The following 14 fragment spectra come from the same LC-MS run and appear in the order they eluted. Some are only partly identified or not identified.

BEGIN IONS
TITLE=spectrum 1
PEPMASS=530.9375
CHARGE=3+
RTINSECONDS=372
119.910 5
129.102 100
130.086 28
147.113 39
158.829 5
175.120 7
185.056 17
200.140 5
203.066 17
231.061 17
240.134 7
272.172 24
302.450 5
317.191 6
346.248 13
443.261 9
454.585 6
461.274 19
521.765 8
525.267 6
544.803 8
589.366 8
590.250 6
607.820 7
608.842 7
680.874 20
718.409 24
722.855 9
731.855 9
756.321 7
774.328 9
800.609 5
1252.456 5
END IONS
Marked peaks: none
Peptide candidates: no confident match

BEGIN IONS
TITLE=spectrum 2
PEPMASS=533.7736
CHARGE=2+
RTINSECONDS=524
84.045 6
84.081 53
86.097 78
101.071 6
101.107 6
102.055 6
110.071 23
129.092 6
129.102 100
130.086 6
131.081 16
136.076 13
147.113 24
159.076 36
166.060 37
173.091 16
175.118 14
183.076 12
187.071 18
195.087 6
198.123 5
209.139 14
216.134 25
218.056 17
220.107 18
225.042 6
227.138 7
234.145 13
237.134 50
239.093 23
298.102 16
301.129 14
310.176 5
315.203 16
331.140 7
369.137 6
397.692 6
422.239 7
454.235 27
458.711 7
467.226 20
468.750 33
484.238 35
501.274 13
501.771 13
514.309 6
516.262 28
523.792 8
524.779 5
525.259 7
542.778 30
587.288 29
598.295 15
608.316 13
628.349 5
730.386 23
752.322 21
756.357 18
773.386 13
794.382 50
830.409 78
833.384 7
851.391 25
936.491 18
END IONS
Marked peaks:
* 175.12 = y_1
* 587.29 = y_6
* 773.39 = y_8
* 830.41 = y_9
* 484.24 = y_10 2+
* 237.13 = b_2
* 756.36 = y_8-NH3
* 209.14 = a_2
* 525.26 = precursor-NH3 2+
* 110.07 = immonium H
Peptide candidates:
1. VHGSVPNSGGR	probable

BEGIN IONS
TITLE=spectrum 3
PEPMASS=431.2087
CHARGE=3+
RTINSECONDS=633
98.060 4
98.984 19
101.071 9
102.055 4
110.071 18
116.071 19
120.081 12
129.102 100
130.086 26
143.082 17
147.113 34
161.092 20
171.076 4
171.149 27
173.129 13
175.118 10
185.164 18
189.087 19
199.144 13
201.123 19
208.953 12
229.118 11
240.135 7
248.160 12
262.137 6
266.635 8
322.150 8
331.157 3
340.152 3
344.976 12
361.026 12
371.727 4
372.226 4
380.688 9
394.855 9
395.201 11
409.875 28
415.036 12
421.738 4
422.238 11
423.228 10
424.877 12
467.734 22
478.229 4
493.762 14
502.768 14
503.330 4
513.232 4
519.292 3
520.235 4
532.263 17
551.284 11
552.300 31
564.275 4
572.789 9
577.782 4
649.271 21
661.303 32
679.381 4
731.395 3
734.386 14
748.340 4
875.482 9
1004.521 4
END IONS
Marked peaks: none
Peptide candidates: no reliable match

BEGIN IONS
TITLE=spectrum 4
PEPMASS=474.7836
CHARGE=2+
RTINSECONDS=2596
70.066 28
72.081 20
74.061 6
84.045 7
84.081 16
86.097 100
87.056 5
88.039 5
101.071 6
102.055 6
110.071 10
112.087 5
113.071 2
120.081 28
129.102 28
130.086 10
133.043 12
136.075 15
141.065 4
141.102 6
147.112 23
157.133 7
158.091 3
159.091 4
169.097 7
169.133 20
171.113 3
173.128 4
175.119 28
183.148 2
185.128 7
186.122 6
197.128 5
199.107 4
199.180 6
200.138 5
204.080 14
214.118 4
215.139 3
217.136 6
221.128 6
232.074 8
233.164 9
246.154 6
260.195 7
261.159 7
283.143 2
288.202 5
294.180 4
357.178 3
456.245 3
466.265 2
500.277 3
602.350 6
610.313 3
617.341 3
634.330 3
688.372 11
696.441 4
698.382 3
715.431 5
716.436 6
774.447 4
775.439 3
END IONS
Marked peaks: none
Peptide candidates: unassigned

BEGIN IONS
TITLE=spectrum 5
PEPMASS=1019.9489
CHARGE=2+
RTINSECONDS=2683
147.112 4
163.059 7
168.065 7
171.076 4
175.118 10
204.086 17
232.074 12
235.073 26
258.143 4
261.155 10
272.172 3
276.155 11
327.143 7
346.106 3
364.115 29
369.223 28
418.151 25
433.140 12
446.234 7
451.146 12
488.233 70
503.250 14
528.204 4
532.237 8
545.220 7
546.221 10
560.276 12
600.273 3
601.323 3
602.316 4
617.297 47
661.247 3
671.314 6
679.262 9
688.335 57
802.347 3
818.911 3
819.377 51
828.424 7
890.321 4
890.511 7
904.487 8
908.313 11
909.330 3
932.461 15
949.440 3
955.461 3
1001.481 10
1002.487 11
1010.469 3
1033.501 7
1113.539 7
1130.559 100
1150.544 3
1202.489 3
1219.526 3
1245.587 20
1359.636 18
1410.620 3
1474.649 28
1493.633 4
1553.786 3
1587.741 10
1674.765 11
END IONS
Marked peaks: none
Peptide candidates: unidentified

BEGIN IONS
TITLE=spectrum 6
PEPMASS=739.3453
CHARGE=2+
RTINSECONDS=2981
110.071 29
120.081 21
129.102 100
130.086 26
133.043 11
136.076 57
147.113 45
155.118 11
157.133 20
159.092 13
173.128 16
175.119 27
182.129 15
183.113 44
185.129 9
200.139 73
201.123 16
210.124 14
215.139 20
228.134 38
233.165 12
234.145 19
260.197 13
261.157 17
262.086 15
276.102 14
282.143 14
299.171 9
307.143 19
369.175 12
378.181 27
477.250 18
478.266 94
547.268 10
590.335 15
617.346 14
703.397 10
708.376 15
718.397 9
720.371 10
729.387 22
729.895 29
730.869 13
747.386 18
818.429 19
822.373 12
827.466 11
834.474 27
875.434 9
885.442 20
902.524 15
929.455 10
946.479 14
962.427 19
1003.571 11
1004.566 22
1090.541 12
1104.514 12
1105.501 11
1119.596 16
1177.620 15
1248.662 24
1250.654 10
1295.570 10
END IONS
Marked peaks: none
Peptide candidates: no peptide assigned
Several fragments fit a peptide of similar m/z: QVASSTAQLLVAC[+57.0215]K/2 at m/z 738.40, with y_1 147.11, b_2 228.13, b_3 299.17, y_2 307.14, y_3 378.18, y_4 477.25, y_5 590.34, y_11 1177.62, y_12 1248.66

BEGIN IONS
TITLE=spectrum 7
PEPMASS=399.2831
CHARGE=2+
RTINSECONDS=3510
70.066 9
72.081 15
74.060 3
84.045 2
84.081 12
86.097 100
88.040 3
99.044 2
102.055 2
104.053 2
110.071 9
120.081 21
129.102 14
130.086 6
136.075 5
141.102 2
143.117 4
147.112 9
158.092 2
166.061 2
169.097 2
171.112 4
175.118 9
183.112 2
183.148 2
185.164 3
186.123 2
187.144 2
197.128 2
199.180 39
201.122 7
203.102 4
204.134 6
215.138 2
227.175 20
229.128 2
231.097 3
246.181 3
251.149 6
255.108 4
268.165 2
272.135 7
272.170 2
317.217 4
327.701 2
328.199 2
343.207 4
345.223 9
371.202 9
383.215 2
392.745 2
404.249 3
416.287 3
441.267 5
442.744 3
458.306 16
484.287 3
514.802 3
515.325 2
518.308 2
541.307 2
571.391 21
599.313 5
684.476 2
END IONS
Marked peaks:
* 175.12 = y_1
* 345.22 = y_3
* 458.31 = y_4
* 571.39 = y_5
* 684.48 = y_6
* 227.18 = b_2
* 158.09 = y_1-NH3
* 229.13 = y_2-NH3
* 328.20 = y_3-NH3
* 199.18 = a_2
* 143.12 = internal VA-CO
* 171.11 = internal VA
* 72.08 = immonium V
* 86.10 = immonium L/I
Peptide candidates:
1. LLIIVAR	probable

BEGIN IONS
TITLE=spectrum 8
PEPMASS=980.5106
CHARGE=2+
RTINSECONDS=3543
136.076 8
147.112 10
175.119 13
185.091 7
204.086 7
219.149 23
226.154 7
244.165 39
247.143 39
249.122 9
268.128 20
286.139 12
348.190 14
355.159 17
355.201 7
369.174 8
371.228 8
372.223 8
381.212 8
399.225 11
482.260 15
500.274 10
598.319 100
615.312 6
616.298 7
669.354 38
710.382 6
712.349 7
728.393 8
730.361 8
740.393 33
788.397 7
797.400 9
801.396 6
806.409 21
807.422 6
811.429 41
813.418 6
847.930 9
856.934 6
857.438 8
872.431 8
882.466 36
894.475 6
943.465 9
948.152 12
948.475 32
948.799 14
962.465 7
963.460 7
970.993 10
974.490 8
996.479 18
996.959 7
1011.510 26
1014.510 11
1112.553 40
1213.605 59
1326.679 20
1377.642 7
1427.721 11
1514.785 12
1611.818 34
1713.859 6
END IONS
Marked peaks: none
Peptide candidates: unknown

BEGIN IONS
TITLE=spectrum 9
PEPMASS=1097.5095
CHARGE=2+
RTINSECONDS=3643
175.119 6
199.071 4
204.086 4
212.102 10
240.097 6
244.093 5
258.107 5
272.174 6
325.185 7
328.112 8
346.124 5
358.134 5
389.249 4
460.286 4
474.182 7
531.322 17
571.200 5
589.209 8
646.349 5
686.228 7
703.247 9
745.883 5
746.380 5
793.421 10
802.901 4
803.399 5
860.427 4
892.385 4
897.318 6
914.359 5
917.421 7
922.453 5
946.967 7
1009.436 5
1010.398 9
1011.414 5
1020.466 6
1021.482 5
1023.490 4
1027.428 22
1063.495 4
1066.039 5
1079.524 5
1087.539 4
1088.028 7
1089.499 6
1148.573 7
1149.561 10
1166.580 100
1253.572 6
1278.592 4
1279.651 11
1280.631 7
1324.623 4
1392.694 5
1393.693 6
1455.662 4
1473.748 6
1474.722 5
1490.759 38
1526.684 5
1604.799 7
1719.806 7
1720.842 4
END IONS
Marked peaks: none
Peptide candidates: unassigned

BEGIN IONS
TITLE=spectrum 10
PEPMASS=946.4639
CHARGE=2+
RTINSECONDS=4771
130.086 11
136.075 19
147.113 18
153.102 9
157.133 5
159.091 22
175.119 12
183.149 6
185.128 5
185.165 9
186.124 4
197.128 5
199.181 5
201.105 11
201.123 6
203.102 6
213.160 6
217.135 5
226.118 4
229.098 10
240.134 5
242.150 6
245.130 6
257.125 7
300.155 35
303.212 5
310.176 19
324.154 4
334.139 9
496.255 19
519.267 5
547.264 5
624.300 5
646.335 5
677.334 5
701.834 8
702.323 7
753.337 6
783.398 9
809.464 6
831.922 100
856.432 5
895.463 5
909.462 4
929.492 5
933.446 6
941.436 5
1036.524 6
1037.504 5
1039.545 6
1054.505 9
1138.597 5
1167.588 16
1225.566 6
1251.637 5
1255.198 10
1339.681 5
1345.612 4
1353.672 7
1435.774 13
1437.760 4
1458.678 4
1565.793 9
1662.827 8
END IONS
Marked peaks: none
Peptide candidates: no reliable match

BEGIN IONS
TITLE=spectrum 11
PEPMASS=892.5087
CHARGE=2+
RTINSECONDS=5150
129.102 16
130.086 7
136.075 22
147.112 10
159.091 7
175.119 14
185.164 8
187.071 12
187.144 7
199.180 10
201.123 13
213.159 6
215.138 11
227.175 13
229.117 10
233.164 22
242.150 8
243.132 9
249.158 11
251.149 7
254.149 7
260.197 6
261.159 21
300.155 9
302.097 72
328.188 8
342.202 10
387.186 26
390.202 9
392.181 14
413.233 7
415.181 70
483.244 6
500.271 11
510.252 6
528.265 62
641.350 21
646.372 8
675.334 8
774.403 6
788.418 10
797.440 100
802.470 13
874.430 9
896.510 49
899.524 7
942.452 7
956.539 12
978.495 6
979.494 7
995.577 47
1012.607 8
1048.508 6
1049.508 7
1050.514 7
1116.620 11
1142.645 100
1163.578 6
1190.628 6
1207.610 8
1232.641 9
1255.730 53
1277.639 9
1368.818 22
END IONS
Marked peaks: none
Peptide candidates: not identified

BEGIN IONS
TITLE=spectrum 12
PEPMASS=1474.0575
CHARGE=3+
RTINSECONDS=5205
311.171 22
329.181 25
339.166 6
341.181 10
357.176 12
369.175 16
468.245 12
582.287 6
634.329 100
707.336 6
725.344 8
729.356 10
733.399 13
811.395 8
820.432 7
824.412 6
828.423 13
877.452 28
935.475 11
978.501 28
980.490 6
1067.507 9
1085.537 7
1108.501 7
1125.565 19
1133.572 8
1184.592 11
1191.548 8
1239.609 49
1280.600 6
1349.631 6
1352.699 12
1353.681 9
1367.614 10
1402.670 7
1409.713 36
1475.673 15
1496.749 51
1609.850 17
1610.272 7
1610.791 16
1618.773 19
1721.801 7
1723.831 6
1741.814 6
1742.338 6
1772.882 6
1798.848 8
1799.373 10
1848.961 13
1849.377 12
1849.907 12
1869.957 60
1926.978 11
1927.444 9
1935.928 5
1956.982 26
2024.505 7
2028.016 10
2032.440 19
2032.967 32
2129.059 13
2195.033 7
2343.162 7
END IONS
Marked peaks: none
Peptide candidates: no reliable match

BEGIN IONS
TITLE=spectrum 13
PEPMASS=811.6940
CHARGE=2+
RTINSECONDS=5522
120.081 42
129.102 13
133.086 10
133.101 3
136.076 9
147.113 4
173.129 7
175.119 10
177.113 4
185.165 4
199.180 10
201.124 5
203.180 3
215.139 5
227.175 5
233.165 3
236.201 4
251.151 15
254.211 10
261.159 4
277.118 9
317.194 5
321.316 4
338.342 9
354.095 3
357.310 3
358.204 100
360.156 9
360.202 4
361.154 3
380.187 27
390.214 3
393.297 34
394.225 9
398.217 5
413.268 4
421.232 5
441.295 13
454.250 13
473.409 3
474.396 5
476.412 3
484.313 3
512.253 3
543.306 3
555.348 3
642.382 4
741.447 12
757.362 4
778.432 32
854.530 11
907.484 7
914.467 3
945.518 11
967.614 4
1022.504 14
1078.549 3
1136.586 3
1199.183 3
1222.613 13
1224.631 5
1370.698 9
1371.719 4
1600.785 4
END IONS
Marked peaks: none
Peptide candidates: unidentified

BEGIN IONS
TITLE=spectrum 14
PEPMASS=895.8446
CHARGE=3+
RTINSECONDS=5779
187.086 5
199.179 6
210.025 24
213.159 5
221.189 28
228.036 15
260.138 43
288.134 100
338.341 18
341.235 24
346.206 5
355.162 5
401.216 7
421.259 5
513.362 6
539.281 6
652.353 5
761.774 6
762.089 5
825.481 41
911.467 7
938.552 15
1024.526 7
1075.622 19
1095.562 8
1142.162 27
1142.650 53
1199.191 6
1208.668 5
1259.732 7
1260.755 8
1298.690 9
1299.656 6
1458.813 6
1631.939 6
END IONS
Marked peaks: none
Peptide candidates: no reliable match
Several fragments fit a peptide of similar m/z: TWLPAGEALLQMIAIHLPSPVVAQK/3 at m/z 895.17, with b_2 288.13, y_3 346.21, b_3 401.22, y_8 825.48, y_10 1075.62, y_15 1631.94

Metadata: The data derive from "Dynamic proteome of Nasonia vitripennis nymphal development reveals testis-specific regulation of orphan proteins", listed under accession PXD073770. The origin of the sample is Nasonia vitripennis. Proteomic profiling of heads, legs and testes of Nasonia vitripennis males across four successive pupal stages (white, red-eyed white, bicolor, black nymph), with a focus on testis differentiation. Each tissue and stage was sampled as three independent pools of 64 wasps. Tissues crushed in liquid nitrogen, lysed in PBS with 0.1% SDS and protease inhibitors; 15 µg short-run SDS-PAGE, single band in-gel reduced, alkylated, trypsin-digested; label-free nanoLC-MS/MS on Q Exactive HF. Protein digestion was performed with trypsin. Tandem mass spectra were obtained on Q Exactive HF.